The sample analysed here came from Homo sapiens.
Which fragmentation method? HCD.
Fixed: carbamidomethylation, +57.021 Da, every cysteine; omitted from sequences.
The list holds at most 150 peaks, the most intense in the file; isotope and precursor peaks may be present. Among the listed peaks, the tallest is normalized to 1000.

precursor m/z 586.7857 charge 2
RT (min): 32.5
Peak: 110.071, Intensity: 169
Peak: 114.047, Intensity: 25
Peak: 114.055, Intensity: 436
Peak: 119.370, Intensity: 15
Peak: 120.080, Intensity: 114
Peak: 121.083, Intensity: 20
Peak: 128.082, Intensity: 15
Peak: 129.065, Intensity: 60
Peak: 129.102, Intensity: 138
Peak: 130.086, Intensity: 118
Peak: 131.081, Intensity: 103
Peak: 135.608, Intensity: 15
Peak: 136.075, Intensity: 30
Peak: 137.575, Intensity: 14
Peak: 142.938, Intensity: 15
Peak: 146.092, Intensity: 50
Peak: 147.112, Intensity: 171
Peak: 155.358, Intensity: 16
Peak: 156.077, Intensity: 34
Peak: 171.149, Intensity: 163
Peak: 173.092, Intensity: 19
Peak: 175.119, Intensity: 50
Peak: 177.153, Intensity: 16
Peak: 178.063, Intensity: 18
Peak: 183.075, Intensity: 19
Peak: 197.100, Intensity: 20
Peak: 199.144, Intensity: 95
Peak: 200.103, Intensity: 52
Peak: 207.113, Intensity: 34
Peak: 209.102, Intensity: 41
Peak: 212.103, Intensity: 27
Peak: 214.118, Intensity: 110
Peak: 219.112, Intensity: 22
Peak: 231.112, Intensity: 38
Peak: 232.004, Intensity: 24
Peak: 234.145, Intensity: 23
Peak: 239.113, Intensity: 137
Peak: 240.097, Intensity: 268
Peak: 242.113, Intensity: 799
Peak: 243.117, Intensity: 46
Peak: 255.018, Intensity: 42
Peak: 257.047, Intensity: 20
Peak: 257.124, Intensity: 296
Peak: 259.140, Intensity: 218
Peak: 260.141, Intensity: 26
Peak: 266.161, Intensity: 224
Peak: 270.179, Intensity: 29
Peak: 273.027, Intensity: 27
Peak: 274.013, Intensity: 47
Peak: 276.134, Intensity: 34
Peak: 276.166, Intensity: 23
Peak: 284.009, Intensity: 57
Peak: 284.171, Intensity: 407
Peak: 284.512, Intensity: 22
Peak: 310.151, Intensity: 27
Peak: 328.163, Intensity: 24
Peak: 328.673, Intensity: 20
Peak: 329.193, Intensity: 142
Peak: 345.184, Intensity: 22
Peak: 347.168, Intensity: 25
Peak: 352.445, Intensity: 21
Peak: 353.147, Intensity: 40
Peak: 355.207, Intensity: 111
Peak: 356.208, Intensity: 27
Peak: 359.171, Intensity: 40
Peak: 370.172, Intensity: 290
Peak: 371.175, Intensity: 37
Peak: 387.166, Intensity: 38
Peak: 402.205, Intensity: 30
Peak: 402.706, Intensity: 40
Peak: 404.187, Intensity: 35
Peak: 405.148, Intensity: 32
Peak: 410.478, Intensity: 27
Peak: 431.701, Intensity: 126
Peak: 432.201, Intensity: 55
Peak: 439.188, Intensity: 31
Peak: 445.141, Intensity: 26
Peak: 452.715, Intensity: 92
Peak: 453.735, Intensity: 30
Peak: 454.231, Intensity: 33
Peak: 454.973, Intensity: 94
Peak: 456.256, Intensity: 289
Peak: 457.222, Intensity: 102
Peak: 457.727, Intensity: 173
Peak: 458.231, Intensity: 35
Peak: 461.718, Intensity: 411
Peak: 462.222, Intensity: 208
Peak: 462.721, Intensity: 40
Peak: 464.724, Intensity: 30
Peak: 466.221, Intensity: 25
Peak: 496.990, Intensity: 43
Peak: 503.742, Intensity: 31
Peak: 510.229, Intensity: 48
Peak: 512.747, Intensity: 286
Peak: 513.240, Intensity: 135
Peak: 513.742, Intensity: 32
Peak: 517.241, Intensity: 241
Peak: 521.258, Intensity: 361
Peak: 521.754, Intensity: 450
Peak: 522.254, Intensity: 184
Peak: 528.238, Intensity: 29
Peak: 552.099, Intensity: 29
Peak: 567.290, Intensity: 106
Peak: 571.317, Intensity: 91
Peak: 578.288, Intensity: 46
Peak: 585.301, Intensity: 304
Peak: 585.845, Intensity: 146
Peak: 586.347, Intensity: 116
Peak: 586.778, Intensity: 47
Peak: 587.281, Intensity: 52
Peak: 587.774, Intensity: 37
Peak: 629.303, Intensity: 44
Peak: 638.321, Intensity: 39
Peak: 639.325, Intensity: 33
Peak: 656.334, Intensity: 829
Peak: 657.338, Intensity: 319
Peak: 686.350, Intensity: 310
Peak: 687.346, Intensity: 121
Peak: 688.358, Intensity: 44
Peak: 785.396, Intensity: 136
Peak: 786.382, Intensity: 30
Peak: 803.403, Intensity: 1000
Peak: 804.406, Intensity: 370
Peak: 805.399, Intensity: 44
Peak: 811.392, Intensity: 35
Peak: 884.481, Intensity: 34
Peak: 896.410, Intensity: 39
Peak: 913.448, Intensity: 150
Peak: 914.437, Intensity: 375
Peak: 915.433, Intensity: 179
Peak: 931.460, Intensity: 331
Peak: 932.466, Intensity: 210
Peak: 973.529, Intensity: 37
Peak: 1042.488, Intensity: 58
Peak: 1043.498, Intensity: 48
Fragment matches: y1 147.112, y2 284.171, y3 355.207, y4 456.256, y6 656.334, y6^2+ 328.673, y7 803.403, y7^2+ 402.205, y8 931.460, b1 114.055, b2 242.113, b3 370.172, b4 517.241, y1-18 129.102, y1-17 130.086, y2-18 266.161, y5-18 567.290, y6-18 638.321, y7-18 785.396, y7-17 786.382, y8-18 913.448, y8-17 914.437, y9-17 1042.488, y9-18^2+ 521.258, y9-17^2+ 521.754, b3-17 353.147, a2 214.118, TA internal 173.092, AH internal 209.102, FA internal 219.112, QQ internal 257.124, QF internal 276.134, TAH internal 310.151, QFA internal 347.168, H immonium 110.071, F immonium 120.080, F immonium M+1 121.083, b2 M+1 243.117, y3 M+1 356.208, b3 M+1 371.175, y9-17^2+ M+1 522.254, y6-18 M+1 639.325, y6 M+1 657.338, y7 M+1 804.406, y8-17 M+1 915.433, y8 M+1 932.466, y9-17 M+1 1043.498
Peptide candidates:
  (+42.01)-AQQFAETAHK: 0.99
Modified residues: acetylation on the N-terminus
Molecular formula: C51H77N15O17
Precursor mass error: -4.5 ppm
Protein match: Syntaxin-binding protein 6 (STXBP6, Q8NFX7)
Taxon: Homo sapiens
Neutral mass: 1171.557 Da